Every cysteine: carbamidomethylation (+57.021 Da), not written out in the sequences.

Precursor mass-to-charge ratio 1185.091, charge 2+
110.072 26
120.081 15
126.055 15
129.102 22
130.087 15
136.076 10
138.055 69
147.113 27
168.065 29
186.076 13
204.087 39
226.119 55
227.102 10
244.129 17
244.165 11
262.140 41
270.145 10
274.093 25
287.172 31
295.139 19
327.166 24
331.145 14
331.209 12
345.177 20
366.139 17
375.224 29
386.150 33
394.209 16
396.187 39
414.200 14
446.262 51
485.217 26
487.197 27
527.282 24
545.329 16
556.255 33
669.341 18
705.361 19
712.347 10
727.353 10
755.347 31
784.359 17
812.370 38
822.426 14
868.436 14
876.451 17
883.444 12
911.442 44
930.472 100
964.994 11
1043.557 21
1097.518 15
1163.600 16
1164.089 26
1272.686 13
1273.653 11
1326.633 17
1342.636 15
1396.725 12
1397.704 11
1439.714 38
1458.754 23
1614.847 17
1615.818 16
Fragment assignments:
- 147.113: y1
- 262.140: y2
- 375.224: y3
- 446.262: y4
- 545.329: y5
- 705.361: y6
- 930.472: y8
- 1043.557: y9
- 1458.754: y12
- 1614.847: y14
- 876.451: y15++
- 244.129: b2
- 345.177: b3
- 755.347: b6
- 812.370: b7
- 911.442: b8
- 1097.518: b9
- 1326.633: b11
- 1439.714: b12
- 129.102: y1-H2O
- 130.087: y1-NH3
- 226.119: b2-H2O
- 327.166: b3-H2O
- 487.197: b4-H2O
- 727.353: a6
- 883.444: a8
- 331.145: int CVA
- 386.150: int PQC
- 485.217: int PQCV
- 556.255: int PQCVA
- 669.341: int PQCVAI
- 110.072: immonium H
First choice: (carb)-SITCIHGVWTQLPQCVAIDK (prob. 85%)
Mods: carbamylation on the N-terminus
Monoisotopic mass: 2368.1668 Da
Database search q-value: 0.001
Neutral mass: 2368.167 Da
Order not shown by the fragments: S1-I2, C4-I5, T10-Q11, P13-Q14

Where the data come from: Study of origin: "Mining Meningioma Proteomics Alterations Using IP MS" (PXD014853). The sample originates from Homo sapiens. Conditions of this sample: material: brain tumor tissue lysate; treatment: immunoprecipitation with anti-ANXA2 antibody; extract: ANXA2 immunoprecipitate, SDS-PAGE separated. Protein cleavage by trypsin. Tandem mass spectra were obtained on Q Exactive by means of HCD fragmentation.